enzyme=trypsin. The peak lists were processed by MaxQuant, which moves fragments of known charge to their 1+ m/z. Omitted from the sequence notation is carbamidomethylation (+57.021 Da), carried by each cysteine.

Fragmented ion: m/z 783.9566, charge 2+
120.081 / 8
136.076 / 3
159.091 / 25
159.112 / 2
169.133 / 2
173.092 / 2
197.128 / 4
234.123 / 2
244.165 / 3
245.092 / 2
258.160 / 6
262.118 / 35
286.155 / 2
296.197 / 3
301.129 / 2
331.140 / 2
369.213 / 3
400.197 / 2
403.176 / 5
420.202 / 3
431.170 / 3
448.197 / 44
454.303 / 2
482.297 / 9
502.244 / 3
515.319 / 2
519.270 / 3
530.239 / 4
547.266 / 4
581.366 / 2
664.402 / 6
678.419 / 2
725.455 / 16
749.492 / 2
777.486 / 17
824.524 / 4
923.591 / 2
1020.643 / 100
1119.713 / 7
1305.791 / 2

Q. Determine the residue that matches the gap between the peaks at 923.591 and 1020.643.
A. Observed difference: 97.052. Matching residue: proline (P). Residue mass: 97.053.

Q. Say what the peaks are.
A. y(2) +PK (244.165), y(5) +SAL (515.319), y(7) +PL (725.455), y(8) +V (824.524), y(9) +V (923.591), y(10) +P (1020.643), y(11) +V (1119.713), y(12) +W (1305.791), b(2) +FN (262.118), b(3) +W (448.197), b(4) +V (547.266), b(2)-NH3 (245.092), b(3)-NH3 (431.170), b(4)-NH3 (530.239), a(2) (234.123), a(3) (420.202), a(4) (519.270), int. VP-CO (169.133), int. VP (197.128), int. WV-CO (258.160), int. WV (286.155), int. VPV (296.197), int. NW (301.129), int. PLSA (369.213), int. NWV (400.197), int. PLSAL (482.297), F immonium (120.081), W immonium (159.091)

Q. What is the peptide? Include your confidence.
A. FNWVPVVPLSALPK (confidence 0.99)

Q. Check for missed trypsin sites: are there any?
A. None.

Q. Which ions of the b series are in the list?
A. b2, b3 and b4.

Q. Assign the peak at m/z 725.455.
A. The signal at m/z 725.455 is annotated y(7): the last 7 residues (PLSALPK), charge 1+.